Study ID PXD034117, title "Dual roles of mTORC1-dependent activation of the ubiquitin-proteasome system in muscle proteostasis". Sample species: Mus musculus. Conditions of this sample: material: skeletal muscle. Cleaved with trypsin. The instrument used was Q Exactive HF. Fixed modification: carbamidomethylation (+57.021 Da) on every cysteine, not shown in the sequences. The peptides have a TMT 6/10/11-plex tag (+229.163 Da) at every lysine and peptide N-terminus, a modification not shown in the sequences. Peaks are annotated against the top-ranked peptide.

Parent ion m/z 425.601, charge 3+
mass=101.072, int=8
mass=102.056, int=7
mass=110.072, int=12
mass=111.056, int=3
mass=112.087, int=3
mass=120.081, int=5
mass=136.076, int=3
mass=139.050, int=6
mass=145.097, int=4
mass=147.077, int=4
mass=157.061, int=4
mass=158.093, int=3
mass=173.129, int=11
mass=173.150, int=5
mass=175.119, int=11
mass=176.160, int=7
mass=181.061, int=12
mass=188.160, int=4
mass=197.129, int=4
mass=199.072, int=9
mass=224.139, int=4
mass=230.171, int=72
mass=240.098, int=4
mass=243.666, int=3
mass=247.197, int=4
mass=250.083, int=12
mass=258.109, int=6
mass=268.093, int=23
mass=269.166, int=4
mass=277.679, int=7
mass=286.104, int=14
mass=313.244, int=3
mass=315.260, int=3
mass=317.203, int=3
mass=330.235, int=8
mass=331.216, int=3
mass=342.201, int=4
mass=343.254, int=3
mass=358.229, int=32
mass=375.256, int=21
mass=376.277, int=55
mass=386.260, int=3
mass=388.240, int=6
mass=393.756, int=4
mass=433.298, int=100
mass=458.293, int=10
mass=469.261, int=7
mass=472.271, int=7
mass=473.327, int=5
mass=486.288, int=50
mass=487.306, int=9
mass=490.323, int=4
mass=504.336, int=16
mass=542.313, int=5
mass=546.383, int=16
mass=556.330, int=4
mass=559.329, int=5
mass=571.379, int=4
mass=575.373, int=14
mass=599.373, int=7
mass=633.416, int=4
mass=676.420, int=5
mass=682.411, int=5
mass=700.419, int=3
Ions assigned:
tag ion 230.171
y1 376.277
b2 486.288
b1 358.229
y2 504.336
y3 575.373
a2 458.293
y2-NH3 487.306
a1 330.235
imm. Q 101.072
b3 599.373
b2-NH3 469.261
b4-H2O 682.411
y4 676.420
a3 571.379
b4 700.419
Matches:
1. QQITAQK, almost certain, 99%
Modified residues: only the fixed ones
Backbone bonds with an ion: 6 of 6
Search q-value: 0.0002
Source protein: Protein diaphanous homolog 1 (Diaph1, O08808)
Residues: 519-525
Protein's organism: Mus musculus
Precursor neutral mass: 1273.781 Da
Residues whose order the peaks leave open: none